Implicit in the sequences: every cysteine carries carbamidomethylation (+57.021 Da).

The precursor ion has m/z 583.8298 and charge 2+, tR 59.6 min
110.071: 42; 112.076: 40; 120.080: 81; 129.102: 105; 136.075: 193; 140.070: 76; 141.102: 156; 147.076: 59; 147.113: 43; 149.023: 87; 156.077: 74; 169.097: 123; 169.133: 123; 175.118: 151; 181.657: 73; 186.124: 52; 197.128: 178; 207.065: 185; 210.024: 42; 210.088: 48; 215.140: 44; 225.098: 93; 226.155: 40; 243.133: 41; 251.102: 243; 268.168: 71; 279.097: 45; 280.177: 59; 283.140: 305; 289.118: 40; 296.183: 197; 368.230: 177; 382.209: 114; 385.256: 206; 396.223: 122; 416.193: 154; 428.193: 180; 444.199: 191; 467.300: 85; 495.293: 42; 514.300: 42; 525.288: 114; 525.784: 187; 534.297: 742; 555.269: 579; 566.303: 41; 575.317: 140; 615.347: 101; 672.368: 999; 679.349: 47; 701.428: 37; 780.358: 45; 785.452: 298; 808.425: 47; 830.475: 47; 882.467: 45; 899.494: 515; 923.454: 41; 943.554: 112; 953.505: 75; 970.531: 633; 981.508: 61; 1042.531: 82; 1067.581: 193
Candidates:
  VPANLGTEPLR (99%)
Elemental formula: C51H87N15O16
Theoretical neutral mass: 1165.6455 Da
Precursor error: -0.4 ppm
Share of listed intensity explained: 62%
Cleavages seen: 9 of 10
Neutral mass: 1165.645 Da
Residues whose order the peaks leave open: P9-L10
Peaks accounted for:
110.071: 42 "?"; 112.076: 40 "?"; 120.080: 81 "?"; 129.102: 105 "?"; 136.075: 193 "?"; 140.070: 76 "?"; 141.102: 156 "int(PA-CO)"; 147.076: 59 "?"; 147.113: 43 "?"; 149.023: 87 "?"; 156.077: 74 "?"; 169.097: 123 "int(PA)"; 169.133: 123 "a2"; 175.118: 151 "y1"; 181.657: 73 "?"; 186.124: 52 "?"; 197.128: 178 "b2"; 207.065: 185 "?"; 210.024: 42 "?"; 210.088: 48 "?"; 215.140: 44 "?"; 225.098: 93 "?"; 226.155: 40 "?"; 243.133: 41 "?"; 251.102: 243 "?"; 268.168: 71 "b3"; 279.097: 45 "?"; 280.177: 59 "?"; 283.140: 305 "int(PAN)"; 289.118: 40 "?"; 296.183: 197 "?"; 368.230: 177 "y3-NH3"; 382.209: 114 "b4"; 385.256: 206 "y3"; 396.223: 122 "int(PANL)"; 416.193: 154 "?"; 428.193: 180 "?"; 444.199: 191 "?"; 467.300: 85 "a5"; 495.293: 42 "b5"; 514.300: 42 "y4"; 525.288: 114 "y10-H2O^2+"; 525.784: 187 "y10-NH3^2+"; 534.297: 742 "y10^2+"; 555.269: 579 "?"; 566.303: 41 "?"; 575.317: 140 "p-NH3^2+"; 615.347: 101 "y5"; 672.368: 999 "y6"; 679.349: 47 "?"; 701.428: 37 "?"; 780.358: 45 "?"; 785.452: 298 "y7"; 808.425: 47 "?"; 830.475: 47 "?"; 882.467: 45 "y8-NH3"; 899.494: 515 "y8"; 923.454: 41 "?"; 943.554: 112 "?"; 953.505: 75 "y9-NH3"; 970.531: 633 "y9"; 981.508: 61 "?"; 1042.531: 82 "?"; 1067.581: 193 "y10"

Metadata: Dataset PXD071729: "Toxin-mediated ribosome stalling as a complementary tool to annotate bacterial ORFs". Biological source: Mycobacterium tuberculosis H37Rv. Protease used: trypsin. Spectra were acquired on Orbitrap Eclipse.